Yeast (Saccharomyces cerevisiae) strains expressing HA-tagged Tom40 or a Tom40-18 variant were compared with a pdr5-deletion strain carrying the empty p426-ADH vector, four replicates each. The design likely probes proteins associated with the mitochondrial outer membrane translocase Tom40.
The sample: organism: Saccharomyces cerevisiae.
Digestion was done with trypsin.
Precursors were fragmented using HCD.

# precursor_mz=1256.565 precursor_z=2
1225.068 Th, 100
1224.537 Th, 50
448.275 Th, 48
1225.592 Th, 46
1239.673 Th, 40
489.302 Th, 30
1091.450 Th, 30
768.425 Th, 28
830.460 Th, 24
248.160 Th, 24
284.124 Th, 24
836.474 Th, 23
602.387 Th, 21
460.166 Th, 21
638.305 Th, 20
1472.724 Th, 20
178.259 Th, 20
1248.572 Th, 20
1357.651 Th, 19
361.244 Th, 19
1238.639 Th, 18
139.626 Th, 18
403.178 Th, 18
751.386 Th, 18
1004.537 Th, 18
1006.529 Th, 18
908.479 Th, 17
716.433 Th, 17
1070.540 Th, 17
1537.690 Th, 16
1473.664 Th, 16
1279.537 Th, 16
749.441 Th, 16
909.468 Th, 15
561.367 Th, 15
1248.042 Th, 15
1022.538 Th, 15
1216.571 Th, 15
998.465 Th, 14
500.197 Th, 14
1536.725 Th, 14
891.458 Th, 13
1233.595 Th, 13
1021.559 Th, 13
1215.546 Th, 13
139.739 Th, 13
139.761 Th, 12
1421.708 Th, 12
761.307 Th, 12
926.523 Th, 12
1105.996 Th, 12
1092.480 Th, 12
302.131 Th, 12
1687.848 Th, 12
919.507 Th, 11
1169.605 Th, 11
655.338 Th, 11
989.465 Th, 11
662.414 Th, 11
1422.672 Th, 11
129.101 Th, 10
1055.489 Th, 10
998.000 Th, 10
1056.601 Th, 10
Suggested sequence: DSVTDQDSKDSTYSM[Oxidation]SSTLSLTK
P(correct): 99%
PTMs: oxidation on M15
Elemental formula: C101H166N26O46S
Calculated mass: 2511.1170 Da
Intensity explained: 38%
Bond coverage: 14 of 22
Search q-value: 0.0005
Precursor neutral mass: 2511.115 Da
Stretches of unproven order: D1-V3, D5-D7, S8-K9, S11-T12, S14-M15, T22-K23
Annotated peaks: 448.275 [y4], 1091.450 [b10], 248.160 [y2], 284.124 [b3-18], 836.474 [y8], 460.166 [int TDQD], 361.244 [y3], 403.178 [b4], 1070.540 [y10], 1279.537 [b12], 749.441 [y7], 561.367 [y5], 1248.042 [p-17^2], 1216.571 [y11-17], 500.197 [b5-18], 1536.725 [y14], 1233.595 [y11], 1421.708 [y13], 761.307 [b7], 1105.996 [y20^2], 302.131 [b3], 1687.848 [y16-64], 919.507 [y9-64], 1169.605 [y11-64], 989.465 [y18-17^2], 662.414 [y6], 129.101 [y1-18], 1055.489 [y19^2]